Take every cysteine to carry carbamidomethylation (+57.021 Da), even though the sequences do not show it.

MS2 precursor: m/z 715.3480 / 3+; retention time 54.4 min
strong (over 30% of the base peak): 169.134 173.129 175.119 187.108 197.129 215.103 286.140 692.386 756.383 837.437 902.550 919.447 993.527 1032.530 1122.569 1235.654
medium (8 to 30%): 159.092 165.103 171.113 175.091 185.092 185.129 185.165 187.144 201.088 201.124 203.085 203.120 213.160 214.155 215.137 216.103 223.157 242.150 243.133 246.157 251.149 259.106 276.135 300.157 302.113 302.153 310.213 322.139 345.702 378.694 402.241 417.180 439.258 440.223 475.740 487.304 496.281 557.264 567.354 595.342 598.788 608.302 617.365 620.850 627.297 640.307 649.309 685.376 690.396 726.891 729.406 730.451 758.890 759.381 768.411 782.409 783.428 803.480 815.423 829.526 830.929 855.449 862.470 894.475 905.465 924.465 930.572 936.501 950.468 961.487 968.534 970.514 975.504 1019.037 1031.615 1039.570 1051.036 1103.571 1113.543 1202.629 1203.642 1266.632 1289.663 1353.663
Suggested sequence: DVAMVFQSYALYPHM[+15.9949]TVR - very high
Modified residues: oxidation on M15
Molecular formula: C97H146N24O27S2
Error: -0.4 ppm
Explained intensity: 36%
Protein's organism: Frankia alni
Precursor neutral mass: 2143.022 Da
Fragment assignments:
| m/z | ion |
|---|---|
| 175.12 | y1 |
| 756.38 | y6 |
| 378.69 | y6^2+ |
| 919.45 | y7 |
| 1032.53 | y8 |
| 1103.57 | y9 |
| 1266.63 | y10 |
| 1353.66 | y11 |
| 215.10 | b2 |
| 286.14 | b3 |
| 417.18 | b4 |
| 692.39 | y6-CH4SO |
| 855.45 | y7-CH4SO |
| 968.53 | y8-CH4SO |
| 1039.57 | y9-CH4SO |
| 1202.63 | y10-CH4SO |
| 1289.66 | y11-CH4SO |
| 187.11 | a2 |
| 302.15 | internal VAM |
| 322.14 | internal SYA |
| 1203.64 | y10-CH4SO isotope |

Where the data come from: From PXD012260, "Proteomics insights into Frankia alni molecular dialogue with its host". The sample comes from Frankia alni ACN14a. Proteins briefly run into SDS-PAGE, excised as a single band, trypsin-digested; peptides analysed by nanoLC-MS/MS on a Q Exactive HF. The sample: strain: ACN14a. The digesting enzyme was trypsin.